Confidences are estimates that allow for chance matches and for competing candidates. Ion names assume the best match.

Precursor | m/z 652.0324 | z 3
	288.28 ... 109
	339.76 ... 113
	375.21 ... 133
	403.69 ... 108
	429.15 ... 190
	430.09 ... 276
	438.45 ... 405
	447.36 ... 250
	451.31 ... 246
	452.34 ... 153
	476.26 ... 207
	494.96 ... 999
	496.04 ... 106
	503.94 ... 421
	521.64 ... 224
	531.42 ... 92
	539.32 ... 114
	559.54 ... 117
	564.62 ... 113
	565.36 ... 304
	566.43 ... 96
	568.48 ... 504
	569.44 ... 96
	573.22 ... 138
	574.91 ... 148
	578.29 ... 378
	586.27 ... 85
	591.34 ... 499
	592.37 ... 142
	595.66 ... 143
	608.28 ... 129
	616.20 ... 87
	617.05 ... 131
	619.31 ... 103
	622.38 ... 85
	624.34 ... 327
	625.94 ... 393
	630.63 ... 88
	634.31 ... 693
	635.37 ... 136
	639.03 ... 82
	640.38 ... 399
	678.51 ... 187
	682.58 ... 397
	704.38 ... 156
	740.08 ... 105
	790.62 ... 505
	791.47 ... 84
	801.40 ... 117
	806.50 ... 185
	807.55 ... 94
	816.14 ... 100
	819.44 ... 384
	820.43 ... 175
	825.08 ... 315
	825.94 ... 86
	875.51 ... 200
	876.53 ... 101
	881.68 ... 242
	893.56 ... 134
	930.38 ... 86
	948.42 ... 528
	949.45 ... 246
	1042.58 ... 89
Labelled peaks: y2 +LR (288.28), y3 +S (375.21), y4 +T (476.26), y5 +D (591.34), y6 +L (704.38), y7 +D (819.44), y8 +E (948.42), y9 2+ +L (531.42), y10 2+ +S (574.91), y11 2+ +Q (639.03), b2 +(tmtpro)-FL (565.36), b3 +L (678.51), b4 +Q (806.50), b5 +S (893.56), b7 2+ +LE (568.48), b8 2+ +D (625.94), b9 2+ +L (682.58), b10 2+ +D (740.08), b11 2+ +T (790.62), b5-H2O (875.51), b12-H2O 2+ (825.08), b13-H2O 2+ (881.68), b2 isotope (566.43), y5 isotope (592.37), b4 isotope (807.55), y7 isotope (820.43), y8 isotope (949.45)
Proposed peptide: (tmtpro)-FLLQSLEDLDTSLR
Match probability: 99%
Modified residues: a TMTpro tag on the N-terminus
Molecular formula: C81[13C]7H145N19[15N]2O28
Calculated monoisotopic mass: 1953.0743 Da
Bonds covered: 11 of 13
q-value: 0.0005
Protein: Cryptochrome-2 (CRY2, Q49AN0)
Position in protein: 73-86
Observed mass: 1953.075 Da
Order not shown by the fragments: F1-L2, L13-R14

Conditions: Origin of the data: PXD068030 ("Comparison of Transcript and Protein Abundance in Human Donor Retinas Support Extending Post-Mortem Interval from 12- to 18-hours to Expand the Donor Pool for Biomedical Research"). The sample derives from Homo sapiens. Sample conditions: material: retina (macular punch inferior to fovea); mixed in multiplex: post-mortem interval 12 h and 18 h, 7 donors; fraction: high pH fraction 30% acetonitrile. The digestion used trypsin. Run on Orbitrap Eclipse, fragmented with CID. MS2 resolution: low (0.5 m/z tolerance).